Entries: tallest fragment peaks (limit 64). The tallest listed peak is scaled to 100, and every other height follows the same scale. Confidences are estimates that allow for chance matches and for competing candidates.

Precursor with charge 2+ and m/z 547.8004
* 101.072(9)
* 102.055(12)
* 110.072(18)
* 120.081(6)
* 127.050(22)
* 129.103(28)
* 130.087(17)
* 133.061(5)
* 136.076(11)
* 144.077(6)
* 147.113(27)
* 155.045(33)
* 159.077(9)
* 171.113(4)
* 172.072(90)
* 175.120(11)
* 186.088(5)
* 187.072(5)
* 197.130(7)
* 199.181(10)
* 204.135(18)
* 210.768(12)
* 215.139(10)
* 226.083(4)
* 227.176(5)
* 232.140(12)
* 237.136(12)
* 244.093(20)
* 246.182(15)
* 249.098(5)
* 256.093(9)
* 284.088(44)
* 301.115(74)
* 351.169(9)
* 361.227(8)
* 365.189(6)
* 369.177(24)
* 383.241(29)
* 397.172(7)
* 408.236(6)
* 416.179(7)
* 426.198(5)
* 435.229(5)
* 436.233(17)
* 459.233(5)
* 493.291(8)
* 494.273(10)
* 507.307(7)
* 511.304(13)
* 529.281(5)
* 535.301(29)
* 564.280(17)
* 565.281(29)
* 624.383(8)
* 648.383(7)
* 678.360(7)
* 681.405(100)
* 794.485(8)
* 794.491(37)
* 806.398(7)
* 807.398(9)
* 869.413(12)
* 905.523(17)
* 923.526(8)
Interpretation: NGEKKVTYR [medium, 80%]
Precursor neutral mass: 1093.586 Da
Peak annotations:
* 101.072(9) [unknown]
* 102.055(12) [immonium E]
* 110.072(18) [unknown]
* 120.081(6) [unknown]
* 127.050(22) [unknown]
* 129.103(28) [unknown]
* 130.087(17) [unknown]
* 133.061(5) [unknown]
* 136.076(11) [immonium Y]
* 144.077(6) [a2]
* 147.113(27) [unknown]
* 155.045(33) [b2-NH3]
* 159.077(9) [unknown]
* 171.113(4) [unknown]
* 172.072(90) [b2]
* 175.120(11) [y1]
* 186.088(5) [unknown]
* 187.072(5) [unknown]
* 197.130(7) [unknown]
* 199.181(10) [unknown]
* 204.135(18) [unknown]
* 210.768(12) [unknown]
* 215.139(10) [unknown]
* 226.083(4) [unknown]
* 227.176(5) [unknown]
* 232.140(12) [unknown]
* 237.136(12) [unknown]
* 244.093(20) [unknown]
* 246.182(15) [unknown]
* 249.098(5) [unknown]
* 256.093(9) [unknown]
* 284.088(44) [b3-NH3]
* 301.115(74) [b3]
* 351.169(9) [unknown]
* 361.227(8) [unknown]
* 365.189(6) [unknown]
* 369.177(24) [unknown]
* 383.241(29) [unknown]
* 397.172(7) [unknown]
* 408.236(6) [unknown]
* 416.179(7) [unknown]
* 426.198(5) [unknown]
* 435.229(5) [unknown]
* 436.233(17) [unknown]
* 459.233(5) [unknown]
* 493.291(8) [unknown]
* 494.273(10) [unknown]
* 507.307(7) [unknown]
* 511.304(13) [unknown]
* 529.281(5) [unknown]
* 535.301(29) [unknown]
* 564.280(17) [unknown]
* 565.281(29) [unknown]
* 624.383(8) [unknown]
* 648.383(7) [y5-H2O]
* 678.360(7) [unknown]
* 681.405(100) [unknown]
* 794.485(8) [unknown]
* 794.491(37) [y6]
* 806.398(7) [unknown]
* 807.398(9) [unknown]
* 869.413(12) [unknown]
* 905.523(17) [y7-H2O]
* 923.526(8) [y7]

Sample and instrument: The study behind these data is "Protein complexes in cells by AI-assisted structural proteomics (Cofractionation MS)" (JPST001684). Material from Bacillus subtilis subsp. subtilis str. 168 was analysed. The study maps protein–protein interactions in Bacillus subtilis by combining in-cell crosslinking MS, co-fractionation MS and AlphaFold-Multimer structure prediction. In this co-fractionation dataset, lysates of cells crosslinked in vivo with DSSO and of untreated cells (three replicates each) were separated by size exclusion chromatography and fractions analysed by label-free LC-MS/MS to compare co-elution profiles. Proteolytic enzyme: trypsin. Source instrument: Q Exactive.